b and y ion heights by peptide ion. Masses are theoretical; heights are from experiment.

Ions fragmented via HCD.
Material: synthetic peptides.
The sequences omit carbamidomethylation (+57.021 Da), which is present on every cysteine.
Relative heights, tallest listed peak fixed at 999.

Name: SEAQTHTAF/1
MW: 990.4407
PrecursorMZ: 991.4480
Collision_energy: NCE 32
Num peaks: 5
416.178 261 b_4
475.230 938 y_4
654.284 999 b_6
755.332 873 b_7
826.369 737 b_8

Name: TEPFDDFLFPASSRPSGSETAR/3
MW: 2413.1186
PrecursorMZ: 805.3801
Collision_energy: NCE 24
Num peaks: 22
175.119 28 y_1
231.098 562 b_2
328.150 36 b_3
347.204 19 y_3
480.746 13 y_9²⁺
524.263 17 y_10²⁺
567.779 37 y_11²⁺
590.246 29 b_5
603.297 21 y_12²⁺
651.823 999 y_13²⁺
707.332 34 y_7
725.358 951 y_14²⁺
781.900 591 y_15²⁺
804.385 23 y_8
852.341 16 b_7
855.434 375 y_16²⁺
912.947 330 y_17²⁺
965.425 22 b_8
970.461 556 y_18²⁺
1043.995 255 y_19²⁺
1092.521 975 y_20²⁺
1112.494 24 b_9

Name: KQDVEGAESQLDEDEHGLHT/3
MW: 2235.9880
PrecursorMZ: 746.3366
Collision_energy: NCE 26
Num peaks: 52
120.066 66 y_1
129.066 86 y_2²⁺
257.124 491 y_2
257.161 193 b_2
282.648 183 y_5²⁺
329.164 42 b_6²⁺
347.169 148 y_6²⁺
364.682 120 b_7²⁺
370.208 66 y_3
372.188 249 b_3
404.683 141 y_7²⁺
427.230 383 y_4
429.204 257 b_8²⁺
469.204 308 y_8²⁺
471.256 324 b_4
472.720 276 b_9²⁺
526.718 321 y_9²⁺
536.749 163 b_10²⁺
564.289 330 y_5
583.260 486 y_10²⁺
593.291 175 b_11²⁺
600.299 372 b_5
647.289 116 y_11²⁺
650.804 74 b_12²⁺
657.320 210 b_6
690.805 418 y_12²⁺
693.331 204 y_6
715.326 29 b_13²⁺
728.357 667 b_7
755.326 176 y_13²⁺
772.839 27 b_14²⁺
790.845 100 y_14²⁺
808.358 357 y_7
819.356 422 y_15²⁺
837.360 46 b_15²⁺
857.400 728 b_8
883.877 320 y_16²⁺
905.890 138 b_16²⁺
933.411 295 y_17²⁺
934.401 214 b_17²⁺
937.401 315 y_8
944.432 286 b_9
990.924 901 y_18²⁺
990.943 901 b_18²⁺
1052.428 999 y_9
1054.954 332 y_19²⁺
1072.491 559 b_10
1165.512 418 y_10
1185.575 59 b_11
1293.571 56 y_11
1300.602 75 b_12
1380.603 54 y_12

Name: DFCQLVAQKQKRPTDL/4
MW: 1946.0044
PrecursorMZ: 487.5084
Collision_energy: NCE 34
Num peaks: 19
132.102 679 y_1
263.103 163 b_2
423.133 179 b_3
445.229 100 y_4
466.281 40 y_12³⁺
493.293 143 y_8²⁺
551.192 141 b_4
557.322 147 y_9²⁺
562.310 197 y_14³⁺
567.635 41 b_14³⁺
592.841 999 y_10²⁺
601.330 235 y_5
642.375 716 y_11²⁺
664.276 59 b_5
698.917 384 y_12²⁺
729.425 189 y_6
762.946 89 y_13²⁺
857.484 213 y_7
985.579 111 y_8

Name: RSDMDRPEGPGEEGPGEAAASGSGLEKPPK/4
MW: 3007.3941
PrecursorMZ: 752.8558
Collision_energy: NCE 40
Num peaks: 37
147.113 77 y_1
157.109 15 y_4³⁺
171.113 43 y_3²⁺
244.140 34 b_2
244.166 327 y_2
341.218 979 y_3
359.167 217 b_3
381.172 47 b_6²⁺
381.173 47 b_10³⁺
384.734 16 y_7²⁺
428.250 45 y_8²⁺
456.761 30 y_9²⁺
469.313 89 y_4
486.209 49 b_13³⁺
494.219 102 b_8²⁺
500.277 41 y_10²⁺
522.730 77 b_9²⁺
556.574 22 b_16³⁺
598.356 60 y_5
599.767 85 b_11²⁺
605.235 230 b_5
664.288 418 b_12²⁺
711.440 26 y_6
728.810 464 b_13²⁺
757.320 999 b_14²⁺
761.336 49 b_6
768.461 71 y_7
834.358 491 b_16²⁺
855.493 32 y_8
898.879 559 b_17²⁺
912.515 106 y_9
934.397 152 b_18²⁺
969.916 60 b_19²⁺
987.431 30 b_8
999.547 119 y_10
1070.584 86 y_11
1141.621 25 y_12

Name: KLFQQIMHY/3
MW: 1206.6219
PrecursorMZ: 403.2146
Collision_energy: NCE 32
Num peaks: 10
182.081 118 y_1
242.186 178 b_2
259.160 46 b_4²⁺
282.136 52 y_4²⁺
319.140 999 y_2
389.255 253 b_3
450.181 470 y_3
517.313 154 b_4
563.265 130 y_4
645.372 35 b_5

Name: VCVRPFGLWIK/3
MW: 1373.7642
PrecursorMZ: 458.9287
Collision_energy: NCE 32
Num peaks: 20
147.113 381 y_1
223.642 3 y_3²⁺
258.142 21 b_4²⁺
260.106 106 b_2
260.197 229 y_2
359.175 12 b_3
380.202 3 b_6²⁺
430.755 14 y_7²⁺
446.276 80 y_3
465.255 7 b_8²⁺
508.806 36 y_8²⁺
515.276 21 b_4
558.340 500 y_9²⁺
616.382 41 y_5
638.355 999 y_10²⁺
763.450 14 y_6
816.419 29 b_7
860.503 70 y_7
929.503 69 b_8
1115.582 29 b_9

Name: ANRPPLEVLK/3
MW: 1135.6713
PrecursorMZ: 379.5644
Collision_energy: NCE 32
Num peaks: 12
147.113 999 y_1
260.197 597 y_2
268.651 230 b_5²⁺
342.188 365 b_3
359.265 251 y_3
439.241 187 b_4
439.248 187 b_8²⁺
476.303 117 y_8²⁺
488.308 296 y_4
533.324 299 y_9²⁺
601.392 220 y_5
649.378 135 b_6